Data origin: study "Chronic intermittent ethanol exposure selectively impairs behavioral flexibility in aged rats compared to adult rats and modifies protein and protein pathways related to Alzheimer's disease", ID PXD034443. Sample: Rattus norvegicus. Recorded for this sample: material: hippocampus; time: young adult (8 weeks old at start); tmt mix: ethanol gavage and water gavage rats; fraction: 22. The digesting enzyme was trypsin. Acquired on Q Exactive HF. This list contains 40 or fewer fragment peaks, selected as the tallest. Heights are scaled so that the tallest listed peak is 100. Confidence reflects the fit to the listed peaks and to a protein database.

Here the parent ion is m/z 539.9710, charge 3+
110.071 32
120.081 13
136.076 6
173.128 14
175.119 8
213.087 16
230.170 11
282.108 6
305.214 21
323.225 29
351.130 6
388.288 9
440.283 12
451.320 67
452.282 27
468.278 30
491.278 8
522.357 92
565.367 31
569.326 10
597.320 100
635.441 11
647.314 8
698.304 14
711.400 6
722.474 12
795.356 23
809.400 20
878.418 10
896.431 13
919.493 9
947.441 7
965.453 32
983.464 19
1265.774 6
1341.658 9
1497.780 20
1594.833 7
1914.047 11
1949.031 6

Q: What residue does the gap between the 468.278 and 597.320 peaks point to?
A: Subtraction gives 129.042, which matches the residue mass of glutamate (E) (129.043).

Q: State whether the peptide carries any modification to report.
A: Yes, the peptide bears a TMTpro tag on the N-terminus, deamidation on N4 and a TMTpro tag on K9.

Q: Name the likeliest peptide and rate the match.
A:
- [TMTpro]-YEPN[Deamidated]SSLAK[TMTpro]: 95%

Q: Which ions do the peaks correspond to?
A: 451.320 y1, 522.357 y2, 635.441 y3, 722.474 y4, 468.278 b1, 597.320 b2, 809.400 b4, 896.431 b5, 983.464 b6, 878.418 b5-H2O, 965.453 b6-H2O, 440.283 a1, 569.326 a2, 213.087 int. PN[Deamidated], 136.076 imm(Y), 305.214 whole tag

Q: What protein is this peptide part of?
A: 1-phosphatidylinositol 4,5-bisphosphate phosphodiesterase beta-1 (Plcb1, P10687), residues 278 to 286.

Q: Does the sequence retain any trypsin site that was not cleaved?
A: Zero.

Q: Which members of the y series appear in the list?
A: y1, y2, y3 and y4.

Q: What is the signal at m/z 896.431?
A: m/z 896.431 is assigned as b5, that is, the first 5 residues (YEPNS), charge 1+.